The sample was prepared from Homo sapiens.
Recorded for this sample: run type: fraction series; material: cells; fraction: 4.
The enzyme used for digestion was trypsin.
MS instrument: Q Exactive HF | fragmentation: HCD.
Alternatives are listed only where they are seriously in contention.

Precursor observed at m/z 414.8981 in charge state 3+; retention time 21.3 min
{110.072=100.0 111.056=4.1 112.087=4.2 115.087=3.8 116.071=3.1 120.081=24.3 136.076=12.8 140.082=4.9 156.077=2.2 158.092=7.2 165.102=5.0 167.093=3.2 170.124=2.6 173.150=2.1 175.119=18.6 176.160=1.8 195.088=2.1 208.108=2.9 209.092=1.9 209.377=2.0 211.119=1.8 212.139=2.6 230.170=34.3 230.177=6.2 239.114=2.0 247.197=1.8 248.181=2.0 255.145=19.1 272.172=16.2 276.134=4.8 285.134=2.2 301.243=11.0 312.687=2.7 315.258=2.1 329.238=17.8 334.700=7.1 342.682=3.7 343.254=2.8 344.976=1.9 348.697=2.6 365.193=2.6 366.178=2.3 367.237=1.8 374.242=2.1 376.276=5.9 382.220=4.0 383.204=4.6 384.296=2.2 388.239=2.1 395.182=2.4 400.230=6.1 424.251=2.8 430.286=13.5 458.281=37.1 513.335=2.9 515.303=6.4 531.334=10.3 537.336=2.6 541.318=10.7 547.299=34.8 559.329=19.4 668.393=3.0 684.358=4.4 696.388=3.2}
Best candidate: (tmt)-VETHFQPR
Assignment confidence: 99%
Mods: a TMT 6/10/11-plex tag on the N-terminus | Molecular formula: C53[13C]4H88N15[15N]O15 | Error: +0.4 ppm | Bond coverage: 7 of 7 | Source protein: Protein FAM83D (FAM83D, Q9H4H8) | Organism: Homo sapiens | Precursor neutral mass: 1241.672 Da | Order not fixed by the main ion series: none
Annotation: 110.07 [imm(H)], 458.28 [b(2)], 547.30 [y(4)], 230.17 [cleaved tag], 120.08 [imm(F)], 559.33 [b(3)], 255.15 [y(2)-NH3], 175.12 [y(1)], 329.24 [b(1)], 272.17 [y(2)], 430.29 [a(2)], 301.24 [a(1)], 541.32 [b(3)-H2O], 531.33 [a(3)], 158.09 [y(1)-NH3], 400.23 [y(3)], 276.13 [internal-FQ], 383.20 [y(3)-NH3], 684.36 [y(5)], 112.09 [imm(R-NH3)], 382.22 [y(3)-H2O], 342.68 [y(5)++], 696.39 [b(4)], 668.39 [a(4)], 348.70 [b(4)++], 285.13 [internal-HF], 239.11 [internal-TH], 211.12 [internal-TH-CO]